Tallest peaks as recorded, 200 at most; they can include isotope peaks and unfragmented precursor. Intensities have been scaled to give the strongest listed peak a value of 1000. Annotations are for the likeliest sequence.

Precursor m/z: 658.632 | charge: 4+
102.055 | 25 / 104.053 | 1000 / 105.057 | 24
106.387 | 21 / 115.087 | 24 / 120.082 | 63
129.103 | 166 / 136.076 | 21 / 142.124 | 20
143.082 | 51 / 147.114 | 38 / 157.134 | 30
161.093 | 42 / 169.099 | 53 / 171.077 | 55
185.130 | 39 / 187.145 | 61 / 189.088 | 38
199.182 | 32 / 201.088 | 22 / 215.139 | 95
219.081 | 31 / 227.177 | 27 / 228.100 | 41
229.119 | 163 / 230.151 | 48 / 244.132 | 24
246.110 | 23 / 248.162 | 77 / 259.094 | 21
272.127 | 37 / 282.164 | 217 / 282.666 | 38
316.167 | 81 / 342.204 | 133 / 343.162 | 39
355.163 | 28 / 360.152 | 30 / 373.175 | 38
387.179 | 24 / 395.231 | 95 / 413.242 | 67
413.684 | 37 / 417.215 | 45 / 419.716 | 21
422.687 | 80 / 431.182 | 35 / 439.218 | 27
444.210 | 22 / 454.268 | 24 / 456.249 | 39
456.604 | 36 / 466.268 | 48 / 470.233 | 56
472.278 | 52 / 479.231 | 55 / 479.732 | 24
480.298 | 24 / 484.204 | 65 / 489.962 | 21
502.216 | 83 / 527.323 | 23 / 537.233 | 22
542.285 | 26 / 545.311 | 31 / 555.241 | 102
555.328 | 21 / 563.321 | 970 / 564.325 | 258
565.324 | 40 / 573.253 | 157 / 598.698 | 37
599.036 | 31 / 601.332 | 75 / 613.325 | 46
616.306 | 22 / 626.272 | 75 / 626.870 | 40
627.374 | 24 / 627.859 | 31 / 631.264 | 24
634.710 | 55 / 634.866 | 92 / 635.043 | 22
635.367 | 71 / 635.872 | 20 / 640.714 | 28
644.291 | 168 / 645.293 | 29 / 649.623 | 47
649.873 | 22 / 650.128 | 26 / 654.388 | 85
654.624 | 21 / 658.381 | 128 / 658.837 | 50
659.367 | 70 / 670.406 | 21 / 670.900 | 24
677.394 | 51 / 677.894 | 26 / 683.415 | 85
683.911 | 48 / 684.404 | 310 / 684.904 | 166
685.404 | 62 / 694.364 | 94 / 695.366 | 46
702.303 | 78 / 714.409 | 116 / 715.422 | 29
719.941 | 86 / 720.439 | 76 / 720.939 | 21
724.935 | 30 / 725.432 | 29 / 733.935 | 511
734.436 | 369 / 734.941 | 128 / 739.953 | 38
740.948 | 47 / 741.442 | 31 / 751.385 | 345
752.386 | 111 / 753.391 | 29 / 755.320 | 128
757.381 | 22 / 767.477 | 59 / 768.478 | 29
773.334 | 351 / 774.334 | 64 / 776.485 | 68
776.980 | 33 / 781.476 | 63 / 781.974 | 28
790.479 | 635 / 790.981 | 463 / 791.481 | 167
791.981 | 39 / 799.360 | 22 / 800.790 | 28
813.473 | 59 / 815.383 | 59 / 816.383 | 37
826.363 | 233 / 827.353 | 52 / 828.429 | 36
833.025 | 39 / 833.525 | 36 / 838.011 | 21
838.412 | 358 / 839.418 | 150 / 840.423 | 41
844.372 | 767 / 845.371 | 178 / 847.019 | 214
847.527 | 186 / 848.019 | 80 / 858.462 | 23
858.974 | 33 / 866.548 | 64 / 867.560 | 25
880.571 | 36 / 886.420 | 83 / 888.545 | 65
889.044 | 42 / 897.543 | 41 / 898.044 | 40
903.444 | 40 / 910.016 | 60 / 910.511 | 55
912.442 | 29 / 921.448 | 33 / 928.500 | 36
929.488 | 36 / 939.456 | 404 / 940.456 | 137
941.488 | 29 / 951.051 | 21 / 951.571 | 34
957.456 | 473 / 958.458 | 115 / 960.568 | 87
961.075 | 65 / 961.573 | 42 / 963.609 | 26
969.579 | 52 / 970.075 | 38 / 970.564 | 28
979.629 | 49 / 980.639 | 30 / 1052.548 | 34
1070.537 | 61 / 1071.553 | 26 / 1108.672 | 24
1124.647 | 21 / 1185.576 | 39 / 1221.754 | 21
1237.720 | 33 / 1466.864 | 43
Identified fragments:
y1 +K	147.114
y2 +T	248.162
y3 +F	395.231
y4 +A	466.268
y5 +P	563.321
y5++	282.164
y6 +M	694.364
y7 +G	751.385
y8 +S	838.412
y8++	419.716
y9 +T	939.456
y9++	470.233
y10 +L	1052.548
y17++	910.016
b2 +IT	215.139
b4 +KE	472.278
b6 +EI	714.409
b7 +V	813.473
b8 +D	928.500
b11++ +ALR	634.866
b12++ +V	684.404
b12+++	456.604
b13 +V	1466.864
b13++	733.935
b14++ +L	790.479
b14+++	527.323
b15++ +L	847.019
b16++ +T	897.543
b16+++	598.698
b18++ +SG	969.579
y1-H2O	129.103
y2-H2O	230.151
y5-H2O	545.311
y9-H2O	921.448
b4-H2O	454.268
b13-H2O++	724.935
b14-H2O++	781.476
b15-H2O++	838.011
b16-H2O++	888.545
b18-H2O++	960.568
a2	187.145
int(AL-CO)	157.134
int(TS-CO)	161.093
int(PA)	169.099
int(TS-H2O)	171.077
int(AL)	185.130
int(TS)	189.088
int(LL-CO)	199.182
int(LL)	227.177
int(TSG-H2O)	228.100
int(TSG)	246.110
int(EE)	259.094
int(PAF)	316.167
int(EIV)	342.204
int(PAFT)	417.215
immonium E	102.055
immonium M	104.053
immonium F	120.082
immonium M iso1	105.057
y5++ iso1	282.666
y5 iso1	564.325
y5 iso2	565.324
b16+++ iso1	599.036
b11++ iso1	635.367
b11++ iso2	635.872
b12++ iso1	684.904
b12++ iso2	685.404
y6 iso1	695.366
b13-H2O++ iso1	725.432
b13++ iso1	734.436
b13++ iso2	734.941
y7 iso1	752.386
y7 iso2	753.391
b14-H2O++ iso1	781.974
b14++ iso1	790.981
b14++ iso2	791.481
b14++ iso3	791.981
y8 iso1	839.418
y8 iso2	840.423
b15++ iso1	847.527
b16-H2O++ iso1	889.044
b16++ iso1	898.044
y17++ iso1	910.511
y9 iso1	940.456
b18-H2O++ iso1	961.075
b18-H2O++ iso2	961.573
b18++ iso1	970.075
Best candidate: ITKEEIVDALRVVLLTSGMPAFTK [0.99]
Modified residues: none | Chemical formula: C119H203N29O35S | Monoisotopic mass: 2630.4717 Da | Explained intensity: 60% | Bonds covered: 18 of 23 | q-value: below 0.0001 | Source protein: Carboxymuconolactone decarboxylase-like domain-containing protein (MMP1156, Q6LY37) | Protein positions: 73-96 | Precursor neutral mass: 2630.499 Da | Order not shown by the fragments: I1-T2, K3-E4, E5-I6, A9-R11

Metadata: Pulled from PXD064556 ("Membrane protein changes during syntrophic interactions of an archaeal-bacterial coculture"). Species listed for the study: Nitratidesulfovibrio vulgaris str. Hildenborough and Methanococcus maripaludis S2. Experimental condition: material: whole cells; medium: CCMA medium, anaerobic, 37 °C; time: stationary phase. Proteins were subjected to digestion with trypsin. Instrument: Orbitrap Exploris 480 (fragmentation by HCD).